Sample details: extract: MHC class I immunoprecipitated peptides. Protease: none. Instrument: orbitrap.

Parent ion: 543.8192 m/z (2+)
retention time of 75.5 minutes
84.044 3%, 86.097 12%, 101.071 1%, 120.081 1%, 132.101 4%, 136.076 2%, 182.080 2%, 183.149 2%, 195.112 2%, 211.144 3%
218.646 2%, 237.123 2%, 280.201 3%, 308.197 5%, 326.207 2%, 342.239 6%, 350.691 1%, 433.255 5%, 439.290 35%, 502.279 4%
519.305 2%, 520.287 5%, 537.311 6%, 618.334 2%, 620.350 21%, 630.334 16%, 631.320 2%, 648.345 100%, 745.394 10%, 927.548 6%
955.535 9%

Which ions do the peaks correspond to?
| m/z | ion |
|---|---|
| 132.101 | y1 +L |
| 342.239 | y3 +PL |
| 439.290 | y4 +P |
| 433.255 | b3 +RYI |
| 520.287 | b4 +S |
| 648.345 | b5 +Q |
| 745.394 | b6 +P |
| 955.535 | b8 +PL |
| 502.279 | b4-H2O |
| 630.334 | b5-H2O |
| 631.320 | b5-NH3 |
| 620.350 | a5 |
| 183.149 | int. PL-CO |
| 195.112 | int. PP |
| 211.144 | int. PL |
| 308.197 | int. PPL |
| 84.044 | imm Q-NH3 |
| 86.097 | imm L/I |
| 101.071 | imm Q |
| 136.076 | imm Y |

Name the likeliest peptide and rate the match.
#1 RYISQPPLL	99%

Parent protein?
ER degradation-enhancing alpha-mannosidase-like protein 3 (EDEM3, Q9BZQ6), residues 324 to 332.

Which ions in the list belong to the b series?
b3, b4, b5, b6 and b8.

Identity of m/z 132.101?
The identity of the m/z 132.101 peak is y1: the last residue (L), charge 1+.